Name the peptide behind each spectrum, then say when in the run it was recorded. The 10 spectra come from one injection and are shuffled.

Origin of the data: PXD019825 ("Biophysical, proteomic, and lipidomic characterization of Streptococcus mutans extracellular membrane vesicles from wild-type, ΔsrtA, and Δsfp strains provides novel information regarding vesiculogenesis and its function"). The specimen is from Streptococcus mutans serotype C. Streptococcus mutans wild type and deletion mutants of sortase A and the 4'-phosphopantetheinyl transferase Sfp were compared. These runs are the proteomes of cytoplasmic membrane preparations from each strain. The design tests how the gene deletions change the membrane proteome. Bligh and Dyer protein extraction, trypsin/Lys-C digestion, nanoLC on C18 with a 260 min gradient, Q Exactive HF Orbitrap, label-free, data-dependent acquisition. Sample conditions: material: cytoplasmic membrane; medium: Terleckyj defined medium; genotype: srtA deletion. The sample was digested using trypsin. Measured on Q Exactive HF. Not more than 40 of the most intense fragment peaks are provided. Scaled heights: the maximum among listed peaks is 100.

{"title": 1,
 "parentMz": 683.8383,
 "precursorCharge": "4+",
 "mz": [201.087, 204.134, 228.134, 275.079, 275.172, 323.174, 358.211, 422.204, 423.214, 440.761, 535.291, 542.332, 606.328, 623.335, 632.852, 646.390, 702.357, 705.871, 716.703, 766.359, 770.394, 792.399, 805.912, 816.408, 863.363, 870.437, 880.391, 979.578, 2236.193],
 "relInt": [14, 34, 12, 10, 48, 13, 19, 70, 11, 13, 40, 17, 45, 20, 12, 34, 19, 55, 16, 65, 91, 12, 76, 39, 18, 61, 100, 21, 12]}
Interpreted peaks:
m/z 204.13: y_2+
m/z 275.17: y_3+
m/z 422.20: y_4+
m/z 535.29: y_5+
m/z 606.33: y_6+
m/z 766.36: y_7+
m/z 880.39: y_8+
m/z 646.39: b_6+
m/z 440.76: b_8++
m/z 979.58: b_9+
m/z 705.87: b_14++
m/z 770.39: b_15++
m/z 805.91: b_16++
m/z 870.44: b_17++
m/z 358.21: y_4-CH4SO+
m/z 542.33: y_6-CH4SO+
m/z 702.36: y_7-CH4SO+
m/z 816.41: y_8-CH4SO+
m/z 863.36: y_8-NH3+
m/z 201.09: internal-EA
m/z 228.13: internal-LN
m/z 275.08: internal-NC(cam)
Candidate: KGITVFPHVGGSTEEAELNC(cam)AIM(ox)AGK
Assignment confidence: 99%
Retention time: 71.1 min

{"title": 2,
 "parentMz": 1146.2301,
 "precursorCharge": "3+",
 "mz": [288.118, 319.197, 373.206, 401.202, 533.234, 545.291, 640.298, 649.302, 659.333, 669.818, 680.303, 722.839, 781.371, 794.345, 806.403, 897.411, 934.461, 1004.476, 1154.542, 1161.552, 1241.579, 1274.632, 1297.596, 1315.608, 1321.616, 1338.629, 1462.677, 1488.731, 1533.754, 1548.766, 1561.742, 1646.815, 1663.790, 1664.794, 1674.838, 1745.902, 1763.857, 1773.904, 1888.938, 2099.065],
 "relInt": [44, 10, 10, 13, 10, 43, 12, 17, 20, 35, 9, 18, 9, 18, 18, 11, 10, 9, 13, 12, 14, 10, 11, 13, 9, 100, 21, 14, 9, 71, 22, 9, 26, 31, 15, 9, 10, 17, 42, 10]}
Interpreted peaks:
m/z 319.20: y_3+
m/z 545.29: y_5+
m/z 659.33: y_6+
m/z 806.40: y_7+
m/z 934.46: y_8+
m/z 1154.54: y_10+
m/z 1241.58: y_11+
m/z 1338.63: y_12+
m/z 669.82: y_12++
m/z 1548.77: y_14+
m/z 1663.79: y_15+
m/z 288.12: b_3+
m/z 401.20: b_4+
m/z 1315.61: b_13+
m/z 1462.68: b_14+
m/z 1561.74: b_15+
m/z 781.37: b_15++
m/z 1674.84: b_16+
m/z 1773.90: b_17+
m/z 1888.94: b_18+
m/z 2099.07: b_20+
m/z 1297.60: b_13-H2O+
m/z 649.30: b_13-H2O++
m/z 722.84: b_14-H2O++
m/z 373.21: a_4+
m/z 1533.75: a_15+
m/z 1745.90: a_17+
m/z 533.23: internal-PSGYQ
m/z 680.30: internal-PSGYQF
m/z 1664.79: y_15+ 13C
Candidate: TADLPAGRDETTSFVLVDPLPSGYQFNPEATK
Assignment confidence: 99%
Retention time: 105.1 min

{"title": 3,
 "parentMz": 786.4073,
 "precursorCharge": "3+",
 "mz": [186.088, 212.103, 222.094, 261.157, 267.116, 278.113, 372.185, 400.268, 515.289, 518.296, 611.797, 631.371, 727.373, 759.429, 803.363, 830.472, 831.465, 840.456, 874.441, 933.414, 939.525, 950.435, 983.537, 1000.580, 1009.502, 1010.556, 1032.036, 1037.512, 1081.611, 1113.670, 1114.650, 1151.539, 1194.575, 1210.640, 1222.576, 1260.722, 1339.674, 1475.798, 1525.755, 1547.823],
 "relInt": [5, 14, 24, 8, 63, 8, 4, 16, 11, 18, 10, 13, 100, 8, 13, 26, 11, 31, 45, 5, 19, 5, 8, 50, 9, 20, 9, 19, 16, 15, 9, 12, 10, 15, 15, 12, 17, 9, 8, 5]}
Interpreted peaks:
m/z 261.16: y_2+
m/z 518.30: y_4+
m/z 631.37: y_5+
m/z 759.43: y_6+
m/z 830.47: y_7+
m/z 1000.58: y_9+
m/z 1113.67: y_10+
m/z 1260.72: y_11+
m/z 1475.80: y_13+
m/z 983.54: y_18++
m/z 1032.04: y_19++
m/z 372.19: y_3-H2O+
m/z 267.12: a_2+
Candidate: MYPNGTFASQFIGLAQIKENK
Assignment confidence: 99%
Probable co-eluting peptide: VRLQDDFYNAVNGQWEEAAVIPDDKPR/4 at m/z 787.14, with y_3+ 400.27, y_4+ 515.29, b_6+ 727.37, y_7+ 840.46, b_7+ 874.44, y_8+ 939.53, y_9+ 1010.56, b_9+ 1151.54, y_11+ 1210.64, b_10+ 1222.58, y_13+ 1525.76
Retention time: 93.3 min

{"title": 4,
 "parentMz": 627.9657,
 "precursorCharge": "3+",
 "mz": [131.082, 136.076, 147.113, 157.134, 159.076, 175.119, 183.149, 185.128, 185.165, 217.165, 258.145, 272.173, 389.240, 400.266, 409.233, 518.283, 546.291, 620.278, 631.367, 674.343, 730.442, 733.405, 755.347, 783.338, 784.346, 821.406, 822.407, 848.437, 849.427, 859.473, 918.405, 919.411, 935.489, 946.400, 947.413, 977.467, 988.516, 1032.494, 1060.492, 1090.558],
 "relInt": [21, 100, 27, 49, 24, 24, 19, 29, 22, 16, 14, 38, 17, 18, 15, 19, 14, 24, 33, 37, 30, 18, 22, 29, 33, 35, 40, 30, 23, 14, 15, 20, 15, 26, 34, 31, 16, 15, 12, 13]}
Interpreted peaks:
m/z 147.11: y_1+
m/z 389.24: y_3+
m/z 518.28: y_4+
m/z 631.37: y_5+
m/z 730.44: y_6+
m/z 859.47: y_7+
m/z 988.52: y_8+
m/z 185.13: b_2+
m/z 258.15: y_2-H2O+
m/z 157.13: a_2+
Candidate: ALTEC(cam)ATM(ox)EEVLELEK
Assignment confidence: 99%
Retention time: 73.1 min

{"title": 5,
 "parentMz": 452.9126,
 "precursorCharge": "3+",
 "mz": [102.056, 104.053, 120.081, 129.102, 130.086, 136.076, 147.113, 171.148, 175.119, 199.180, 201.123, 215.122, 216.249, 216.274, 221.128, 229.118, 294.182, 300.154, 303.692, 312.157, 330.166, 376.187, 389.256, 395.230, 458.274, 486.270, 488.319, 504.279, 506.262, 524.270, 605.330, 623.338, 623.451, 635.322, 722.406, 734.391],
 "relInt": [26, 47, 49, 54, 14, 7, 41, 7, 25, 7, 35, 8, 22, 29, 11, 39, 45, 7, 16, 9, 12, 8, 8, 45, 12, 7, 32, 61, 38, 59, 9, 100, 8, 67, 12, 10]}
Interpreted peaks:
m/z 147.11: y_1+
m/z 294.18: y_2+
m/z 395.23: y_3+
m/z 524.27: y_4+
m/z 623.34: y_5+
m/z 722.41: y_6+
m/z 389.26: b_3+
m/z 504.28: b_4+
m/z 635.32: b_5+
m/z 734.39: b_6+
m/z 129.10: y_1-H2O+
m/z 130.09: y_1-NH3+
m/z 506.26: y_4-H2O+
m/z 605.33: y_5-H2O+
m/z 486.27: b_4-H2O+
m/z 201.12: internal-LD-CO
m/z 229.12: internal-LD
m/z 312.16: internal-VET-H2O
m/z 330.17: internal-VET
m/z 376.19: internal-FLD
m/z 102.06: E immonium
m/z 104.05: M immonium
m/z 120.08: F immonium
Candidate: KFLDMVVETFK
Assignment confidence: 99%
Retention time: 86.8 min

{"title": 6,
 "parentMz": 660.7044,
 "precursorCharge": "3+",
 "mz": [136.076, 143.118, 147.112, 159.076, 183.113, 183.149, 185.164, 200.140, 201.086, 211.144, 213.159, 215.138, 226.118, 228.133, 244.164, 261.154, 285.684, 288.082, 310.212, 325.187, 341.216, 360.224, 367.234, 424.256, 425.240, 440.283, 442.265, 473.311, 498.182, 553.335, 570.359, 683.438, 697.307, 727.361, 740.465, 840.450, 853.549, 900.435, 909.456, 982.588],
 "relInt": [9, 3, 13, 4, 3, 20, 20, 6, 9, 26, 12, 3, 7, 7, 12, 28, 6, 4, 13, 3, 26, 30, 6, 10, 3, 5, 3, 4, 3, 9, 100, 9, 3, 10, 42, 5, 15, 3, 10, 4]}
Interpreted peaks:
m/z 147.11: y_1+
m/z 261.15: y_2+
m/z 360.22: y_3+
m/z 473.31: y_4+
m/z 570.36: y_5+
m/z 285.68: y_5++
m/z 683.44: y_6+
m/z 740.47: y_7+
m/z 853.55: y_8+
m/z 982.59: y_9+
m/z 213.16: b_2+
m/z 341.22: b_3+
m/z 440.28: b_4+
m/z 727.36: b_7+
m/z 840.45: b_8+
m/z 553.34: y_5-NH3+
m/z 909.46: b_9-H2O+
m/z 185.16: a_2+
m/z 159.08: internal-SA
m/z 183.15: internal-IP-CO
m/z 200.14: internal-VQ-CO
m/z 201.09: internal-AE
m/z 211.14: internal-IP
m/z 228.13: internal-VQ
m/z 288.08: internal-GDD
m/z 310.21: internal-PIV
m/z 424.26: internal-PIVN
Candidate: LVQVGDDISAELGIPIVNK
Assignment confidence: 99%
Retention time: 106.8 min

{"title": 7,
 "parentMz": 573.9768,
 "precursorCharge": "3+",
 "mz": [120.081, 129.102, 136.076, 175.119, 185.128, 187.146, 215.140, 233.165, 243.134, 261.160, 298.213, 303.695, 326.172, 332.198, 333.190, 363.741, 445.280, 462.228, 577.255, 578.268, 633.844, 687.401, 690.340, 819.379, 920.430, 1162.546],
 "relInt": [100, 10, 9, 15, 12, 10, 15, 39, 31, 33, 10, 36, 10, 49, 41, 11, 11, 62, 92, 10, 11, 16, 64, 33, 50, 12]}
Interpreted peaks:
m/z 175.12: y_1+
m/z 333.19: y_3+
m/z 462.23: y_4+
m/z 577.26: y_5+
m/z 690.34: y_6+
m/z 819.38: y_7+
m/z 920.43: y_8+
m/z 1162.55: y_10+
m/z 261.16: b_2+
m/z 332.20: b_3+
m/z 445.28: b_4+
m/z 687.40: b_6+
m/z 233.17: a_2+
m/z 185.13: internal-AL
m/z 187.15: internal-IT-CO
m/z 215.14: internal-IT
m/z 243.13: internal-LE
m/z 298.21: internal-ALL
m/z 120.08: F immonium
Candidate: LFALLEITELDESAR
Assignment confidence: 99%
Retention time: 119.4 min

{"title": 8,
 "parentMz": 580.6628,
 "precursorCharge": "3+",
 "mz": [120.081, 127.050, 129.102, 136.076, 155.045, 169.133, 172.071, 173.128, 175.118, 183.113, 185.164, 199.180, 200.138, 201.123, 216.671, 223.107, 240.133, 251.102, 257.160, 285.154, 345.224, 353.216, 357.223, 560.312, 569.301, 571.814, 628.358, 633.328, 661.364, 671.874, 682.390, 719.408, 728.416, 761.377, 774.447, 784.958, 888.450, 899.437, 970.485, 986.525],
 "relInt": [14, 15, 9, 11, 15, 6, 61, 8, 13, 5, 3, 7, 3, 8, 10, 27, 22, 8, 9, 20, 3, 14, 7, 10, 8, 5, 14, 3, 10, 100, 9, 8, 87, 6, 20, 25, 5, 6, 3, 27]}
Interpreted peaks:
m/z 175.12: y_1+
m/z 345.22: y_3+
m/z 560.31: y_5+
m/z 661.36: y_6+
m/z 774.45: y_7+
m/z 986.53: y_9+
m/z 571.81: y_10++
m/z 628.36: y_11++
m/z 671.87: y_12++
m/z 728.42: y_13++
m/z 784.96: y_14++
m/z 172.07: b_2+
m/z 285.15: b_3+
m/z 719.41: y_13-H2O++
m/z 155.05: b_2-NH3+
m/z 257.16: a_3+
m/z 173.13: internal-LS-CO
m/z 183.11: internal-LS-H2O
m/z 201.12: internal-LS
m/z 357.22: internal-SLR
Candidate: GNLLSLRPDITSQIGR
Assignment confidence: 99%
Retention time: 75.8 min

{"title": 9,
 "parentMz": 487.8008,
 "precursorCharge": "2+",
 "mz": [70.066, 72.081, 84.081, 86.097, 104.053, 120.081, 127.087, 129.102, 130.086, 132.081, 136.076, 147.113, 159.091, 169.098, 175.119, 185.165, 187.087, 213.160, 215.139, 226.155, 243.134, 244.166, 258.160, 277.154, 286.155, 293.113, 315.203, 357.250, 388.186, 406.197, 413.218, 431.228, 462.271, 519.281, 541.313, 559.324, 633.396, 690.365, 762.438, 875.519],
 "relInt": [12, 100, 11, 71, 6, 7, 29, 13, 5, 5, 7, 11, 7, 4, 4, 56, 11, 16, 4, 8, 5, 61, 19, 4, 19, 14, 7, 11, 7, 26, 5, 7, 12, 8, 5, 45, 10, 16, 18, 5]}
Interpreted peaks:
m/z 147.11: y_1+
m/z 244.17: y_2+
m/z 357.25: y_3+
m/z 633.40: y_5+
m/z 762.44: y_6+
m/z 875.52: y_7+
m/z 213.16: b_2+
m/z 129.10: y_1-H2O+
m/z 130.09: y_1-NH3+
m/z 226.16: y_2-H2O+
m/z 185.17: a_2+
m/z 215.14: internal-LE-CO
m/z 243.13: internal-LE
m/z 277.15: internal-YL
m/z 293.11: internal-EY
m/z 388.19: internal-LEY-H2O
m/z 406.20: internal-LEY
m/z 519.28: internal-LEYL
m/z 70.07: P immonium
m/z 72.08: V immonium
m/z 84.08: K-NH3 immonium
m/z 86.10: L/I immonium
m/z 136.08: Y immonium
Candidate: VLEYLLPK
Assignment confidence: 99%
Retention time: 69.5 min

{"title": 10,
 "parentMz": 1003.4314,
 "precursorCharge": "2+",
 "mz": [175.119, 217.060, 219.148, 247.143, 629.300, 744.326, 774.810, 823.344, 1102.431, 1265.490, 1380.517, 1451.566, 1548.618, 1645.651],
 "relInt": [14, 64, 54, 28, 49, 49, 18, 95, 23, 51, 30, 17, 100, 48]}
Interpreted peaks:
m/z 175.12: y_1+
m/z 629.30: y_4+
m/z 744.33: y_5+
m/z 1102.43: y_8+
m/z 1265.49: y_9+
m/z 1380.52: y_10+
m/z 1451.57: y_11+
m/z 1548.62: y_12+
m/z 774.81: y_12++
m/z 1645.65: y_13+
m/z 823.34: y_13++
m/z 247.14: b_2+
m/z 219.15: a_2+
Candidate: VFNPPADYNEDDYYQR
Assignment confidence: 99%
Retention time: 63.8 min